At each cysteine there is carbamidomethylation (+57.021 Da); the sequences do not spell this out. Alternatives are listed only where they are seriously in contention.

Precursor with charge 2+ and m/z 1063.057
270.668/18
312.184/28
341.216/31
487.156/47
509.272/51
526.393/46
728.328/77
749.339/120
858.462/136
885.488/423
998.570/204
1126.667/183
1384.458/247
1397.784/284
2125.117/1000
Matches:
#1 (pyro)-QWITDTGVDKIGQQLVNAR (0.60)
Measured neutral mass: 2124.099 Da
Fragment matches:
- internal QLV, 341.22
- b6, 728.33
- y8, 885.49
- y9, 998.57
- y10, 1126.67
- y13, 1397.78

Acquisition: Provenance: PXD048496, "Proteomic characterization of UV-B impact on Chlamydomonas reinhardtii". The sample is from Chlamydomonas reinhardtii. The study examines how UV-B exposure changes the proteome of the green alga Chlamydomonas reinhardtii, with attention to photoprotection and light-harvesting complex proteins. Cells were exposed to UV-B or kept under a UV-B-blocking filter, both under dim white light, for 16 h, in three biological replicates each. Sample conditions: material: cells, membrane-enriched pellet; treatment: control (UV-B blocked); time: 16 h; medium: High Salt Medium. Digestion protease: trypsin. Mass spectrometer: Q Exactive HF.